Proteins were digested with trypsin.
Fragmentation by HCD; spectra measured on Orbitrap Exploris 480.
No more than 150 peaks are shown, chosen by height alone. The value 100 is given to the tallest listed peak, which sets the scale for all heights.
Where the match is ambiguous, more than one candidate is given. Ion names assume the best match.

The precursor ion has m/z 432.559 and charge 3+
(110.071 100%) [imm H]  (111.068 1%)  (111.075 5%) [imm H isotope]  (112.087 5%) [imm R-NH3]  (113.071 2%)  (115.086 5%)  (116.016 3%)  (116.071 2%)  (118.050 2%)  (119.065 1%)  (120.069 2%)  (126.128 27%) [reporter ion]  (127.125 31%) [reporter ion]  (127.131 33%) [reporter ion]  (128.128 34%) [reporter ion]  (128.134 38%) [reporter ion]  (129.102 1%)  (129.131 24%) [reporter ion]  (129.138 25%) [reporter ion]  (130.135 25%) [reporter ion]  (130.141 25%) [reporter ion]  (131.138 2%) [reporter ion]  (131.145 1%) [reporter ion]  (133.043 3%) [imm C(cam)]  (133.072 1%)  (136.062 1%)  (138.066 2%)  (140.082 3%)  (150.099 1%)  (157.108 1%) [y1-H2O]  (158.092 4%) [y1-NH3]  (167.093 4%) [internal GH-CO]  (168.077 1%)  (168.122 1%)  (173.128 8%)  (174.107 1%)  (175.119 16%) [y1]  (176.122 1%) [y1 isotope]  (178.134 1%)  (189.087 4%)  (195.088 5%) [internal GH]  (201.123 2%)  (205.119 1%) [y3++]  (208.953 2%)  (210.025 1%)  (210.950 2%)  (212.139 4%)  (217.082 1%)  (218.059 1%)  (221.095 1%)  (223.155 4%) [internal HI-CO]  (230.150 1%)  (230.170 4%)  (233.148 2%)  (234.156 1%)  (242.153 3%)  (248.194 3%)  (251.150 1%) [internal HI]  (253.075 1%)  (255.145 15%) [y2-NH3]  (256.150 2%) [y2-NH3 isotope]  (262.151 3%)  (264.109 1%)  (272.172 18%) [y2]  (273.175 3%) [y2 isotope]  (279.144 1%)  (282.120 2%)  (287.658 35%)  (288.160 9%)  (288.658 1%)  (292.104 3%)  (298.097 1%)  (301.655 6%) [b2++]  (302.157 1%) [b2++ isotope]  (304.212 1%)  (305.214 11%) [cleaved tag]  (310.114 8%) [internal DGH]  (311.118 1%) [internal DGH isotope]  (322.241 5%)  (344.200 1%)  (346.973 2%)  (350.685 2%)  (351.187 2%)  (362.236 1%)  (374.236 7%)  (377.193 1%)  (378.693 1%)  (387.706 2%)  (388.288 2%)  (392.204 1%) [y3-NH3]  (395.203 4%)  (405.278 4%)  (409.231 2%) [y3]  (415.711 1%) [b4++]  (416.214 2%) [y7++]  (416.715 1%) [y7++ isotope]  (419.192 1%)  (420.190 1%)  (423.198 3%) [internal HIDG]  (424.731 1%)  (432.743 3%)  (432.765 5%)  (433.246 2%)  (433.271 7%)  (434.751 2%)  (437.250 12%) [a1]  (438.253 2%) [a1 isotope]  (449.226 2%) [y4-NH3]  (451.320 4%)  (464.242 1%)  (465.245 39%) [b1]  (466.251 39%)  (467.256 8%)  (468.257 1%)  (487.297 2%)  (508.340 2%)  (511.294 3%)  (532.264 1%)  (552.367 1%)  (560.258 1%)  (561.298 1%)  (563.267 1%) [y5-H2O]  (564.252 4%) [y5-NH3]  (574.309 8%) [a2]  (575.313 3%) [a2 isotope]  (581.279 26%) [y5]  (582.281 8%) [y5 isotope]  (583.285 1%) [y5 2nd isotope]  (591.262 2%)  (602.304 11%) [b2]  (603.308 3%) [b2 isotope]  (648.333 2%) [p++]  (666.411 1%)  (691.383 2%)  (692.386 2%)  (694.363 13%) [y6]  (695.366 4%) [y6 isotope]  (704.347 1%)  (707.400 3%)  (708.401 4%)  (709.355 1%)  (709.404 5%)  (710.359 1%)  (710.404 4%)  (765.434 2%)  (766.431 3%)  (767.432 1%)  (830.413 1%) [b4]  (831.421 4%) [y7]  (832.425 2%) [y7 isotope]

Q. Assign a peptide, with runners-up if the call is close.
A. (+304.21)-C(+57.02)HIDGHPR
Match confidence: confident

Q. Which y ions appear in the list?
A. y1, y2, y3, y5, y6 and y7.

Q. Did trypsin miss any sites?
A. No missed cleavages.